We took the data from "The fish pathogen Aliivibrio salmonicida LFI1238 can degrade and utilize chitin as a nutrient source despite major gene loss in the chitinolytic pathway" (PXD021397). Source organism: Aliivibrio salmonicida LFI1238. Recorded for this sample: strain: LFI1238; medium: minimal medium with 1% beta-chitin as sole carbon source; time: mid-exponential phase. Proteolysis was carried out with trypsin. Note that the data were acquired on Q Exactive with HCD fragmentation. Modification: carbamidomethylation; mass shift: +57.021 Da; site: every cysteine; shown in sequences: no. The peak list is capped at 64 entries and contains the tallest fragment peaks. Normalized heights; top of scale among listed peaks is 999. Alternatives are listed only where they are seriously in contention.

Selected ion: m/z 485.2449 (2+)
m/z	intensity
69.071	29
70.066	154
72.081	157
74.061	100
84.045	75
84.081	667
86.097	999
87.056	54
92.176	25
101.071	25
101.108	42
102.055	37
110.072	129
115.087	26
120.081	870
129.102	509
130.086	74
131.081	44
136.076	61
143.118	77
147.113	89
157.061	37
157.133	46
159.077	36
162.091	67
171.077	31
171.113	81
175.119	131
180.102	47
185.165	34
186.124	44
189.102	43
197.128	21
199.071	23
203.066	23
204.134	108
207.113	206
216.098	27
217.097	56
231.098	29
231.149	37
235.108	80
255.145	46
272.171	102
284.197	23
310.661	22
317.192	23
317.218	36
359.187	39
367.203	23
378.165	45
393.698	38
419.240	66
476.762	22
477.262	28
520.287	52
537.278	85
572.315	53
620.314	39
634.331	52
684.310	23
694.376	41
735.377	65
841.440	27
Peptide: FSTNTFPR
Chance of being right: 0.99
Modifications: none; Molecular formula: C44H64N12O13; Precursor mass error: +3.8 ppm; Backbone bonds with an ion: 6 of 7; Source protein: Glutamate synthase [NADPH] large chain (gltB, B6EKZ4); Location: 234-241; Protein's organism: Aliivibrio salmonicida; Neutral mass: 968.475 Da; Residues whose order the peaks leave open: F1-S2
What each peak is: immonium F at 120.081, a(2) at 207.113, immonium P at 70.066, y(1) at 175.119, y(2) at 272.171, immonium T at 74.061, b(2) at 235.108, y(3) at 419.240, y(6) at 735.377, b(2)-H2O at 217.097, immonium N at 87.056, y(4) at 520.287, y(5) at 634.331, y(2)-NH3 at 255.145, y(6)-H2O++ at 359.187
Likely co-fragmented peptide: IGLM[Oxidation]GYAAR (2+), giving b(2) at 171.113, b(3) at 284.197, y(3) at 317.192, y(5) at 537.278, y(6) at 684.310